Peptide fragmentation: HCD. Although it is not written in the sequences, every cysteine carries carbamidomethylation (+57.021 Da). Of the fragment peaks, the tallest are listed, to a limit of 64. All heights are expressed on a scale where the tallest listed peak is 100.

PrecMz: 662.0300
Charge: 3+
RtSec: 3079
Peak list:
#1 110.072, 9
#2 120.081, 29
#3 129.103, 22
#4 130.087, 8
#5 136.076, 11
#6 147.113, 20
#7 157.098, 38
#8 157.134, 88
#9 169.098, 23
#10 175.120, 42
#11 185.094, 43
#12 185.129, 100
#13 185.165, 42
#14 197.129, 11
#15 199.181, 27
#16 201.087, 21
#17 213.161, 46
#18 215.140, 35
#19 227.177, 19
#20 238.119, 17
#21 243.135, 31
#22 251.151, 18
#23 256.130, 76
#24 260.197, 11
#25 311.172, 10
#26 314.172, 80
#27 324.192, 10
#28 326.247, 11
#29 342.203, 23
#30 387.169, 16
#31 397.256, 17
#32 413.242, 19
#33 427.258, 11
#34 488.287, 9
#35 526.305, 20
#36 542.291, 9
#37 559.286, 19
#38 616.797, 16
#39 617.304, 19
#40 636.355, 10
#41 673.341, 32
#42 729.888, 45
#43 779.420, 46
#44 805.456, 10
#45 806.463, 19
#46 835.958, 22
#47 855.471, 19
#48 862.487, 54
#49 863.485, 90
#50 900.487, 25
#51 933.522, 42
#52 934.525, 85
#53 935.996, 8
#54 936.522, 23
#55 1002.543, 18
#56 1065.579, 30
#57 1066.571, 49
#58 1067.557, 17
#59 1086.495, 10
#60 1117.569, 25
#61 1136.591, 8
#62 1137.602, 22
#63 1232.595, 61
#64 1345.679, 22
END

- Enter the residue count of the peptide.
  The peptide has 17 residues.

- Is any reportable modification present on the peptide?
  No.

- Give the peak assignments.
  147.11: y1; 260.20: y2; 397.26: y3; 526.31: y4; 855.47: y7; 1002.54: y8; 1117.57: y9; 559.29: y9^2; 1232.60: y10; 616.80: y10^2; 1345.68: y11; 673.34: y11^2; 779.42: y13^2; 835.96: y14^2; 900.49: y15^2; 936.00: y16^2; 185.13: b2; 314.17: b3; 427.26: b4; 729.89: b13^2; 129.10: y1-18; 130.09: y1-17; 157.13: a2; 185.17: internal IV-28; 199.18: internal LI-28; 201.09: internal AE; 213.16: internal IV; 215.14: internal EI-28; 227.18: internal LI; 243.14: internal EI; 251.15: internal HL; 324.19: internal EIV-18; 326.25: internal IVL; 342.20: internal EIV; 413.24: internal AEIV; 110.07: Imm-H; 120.08: Imm-F; 617.30: y10^2+i

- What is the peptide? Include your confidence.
  LAEIVLIDDFSNKEHLK
Chance of being right: 99%

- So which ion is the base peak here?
  It is b2 at m/z 185.129: the first 2 residues (LA), charge 1+.